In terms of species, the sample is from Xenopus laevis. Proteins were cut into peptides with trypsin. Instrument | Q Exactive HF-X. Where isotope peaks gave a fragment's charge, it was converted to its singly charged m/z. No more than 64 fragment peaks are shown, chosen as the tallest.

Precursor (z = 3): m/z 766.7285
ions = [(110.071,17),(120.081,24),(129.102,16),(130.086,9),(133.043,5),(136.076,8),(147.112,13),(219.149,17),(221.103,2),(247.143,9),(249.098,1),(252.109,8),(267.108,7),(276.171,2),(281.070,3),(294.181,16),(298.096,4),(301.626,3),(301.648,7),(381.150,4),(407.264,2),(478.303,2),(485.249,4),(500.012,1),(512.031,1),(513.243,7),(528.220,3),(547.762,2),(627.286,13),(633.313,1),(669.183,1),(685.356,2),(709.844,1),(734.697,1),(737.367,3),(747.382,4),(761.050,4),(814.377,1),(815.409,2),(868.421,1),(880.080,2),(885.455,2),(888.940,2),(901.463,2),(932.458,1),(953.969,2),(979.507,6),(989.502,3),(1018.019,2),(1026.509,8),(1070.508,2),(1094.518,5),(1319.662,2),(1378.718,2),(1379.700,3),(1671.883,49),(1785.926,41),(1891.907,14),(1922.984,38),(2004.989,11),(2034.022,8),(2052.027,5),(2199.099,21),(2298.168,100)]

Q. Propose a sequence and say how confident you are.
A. VFEHNPVRPKPEETC[Carbamidomethyl]ALFK, probability 0.99

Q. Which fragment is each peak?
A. 110.07 [imm(H)], 120.08 [imm(F)], 129.10 [y1-H2O], 130.09 [y1-NH3], 133.04 [imm(C(cam))], 147.11 [y1], 219.15 [a2], 247.14 [b2], 249.10 [internal-EH-H2O], 252.11 [internal-HN], 267.11 [internal-EH], 276.17 [y2-H2O], 294.18 [y2], 381.15 [internal-EHN], 407.26 [y3], 478.30 [y4], 485.25 [a4], 513.24 [b4], 528.22 [internal-FEHN], 547.76 [y9^2+], 627.29 [b5], 761.05 [p-NH3^3+], 868.42 [y7], 979.51 [b8], 1026.51 [y17^2+], 1094.52 [y9], 1319.66 [y11], 1671.88 [y14], 1785.93 [y15], 1891.91 [b16], 1922.98 [y16], 2004.99 [b17], 2034.02 [y17-H2O], 2052.03 [y17], 2199.10 [y18], 2298.17 [p]

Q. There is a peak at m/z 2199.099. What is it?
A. The peak at m/z 2199.099 comes from y18, that is, the last 18 residues (FEHNPVRPKPEETCALFK), charge 1+.

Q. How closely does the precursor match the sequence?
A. The computed m/z is 766.7282; the error is therefore +0.4 ppm.